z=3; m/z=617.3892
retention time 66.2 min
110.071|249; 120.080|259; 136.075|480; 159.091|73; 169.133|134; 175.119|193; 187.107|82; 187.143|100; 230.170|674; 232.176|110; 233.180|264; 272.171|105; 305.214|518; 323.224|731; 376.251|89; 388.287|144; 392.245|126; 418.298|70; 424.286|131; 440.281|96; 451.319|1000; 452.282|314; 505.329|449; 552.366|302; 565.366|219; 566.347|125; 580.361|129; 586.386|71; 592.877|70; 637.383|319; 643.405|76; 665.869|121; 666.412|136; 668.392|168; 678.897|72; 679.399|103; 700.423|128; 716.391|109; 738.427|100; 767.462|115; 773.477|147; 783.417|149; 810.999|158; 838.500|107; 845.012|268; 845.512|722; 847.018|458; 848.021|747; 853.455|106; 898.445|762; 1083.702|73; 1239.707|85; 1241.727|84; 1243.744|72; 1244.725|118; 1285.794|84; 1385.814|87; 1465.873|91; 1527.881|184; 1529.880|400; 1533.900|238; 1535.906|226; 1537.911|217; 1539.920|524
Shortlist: no reliable match
Precursor neutral mass: 1849.146 Da

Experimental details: Species of origin: Homo sapiens. The proteins had been digested by trypsin. Instrument: Orbitrap Exploris 480; fragmentation: HCD.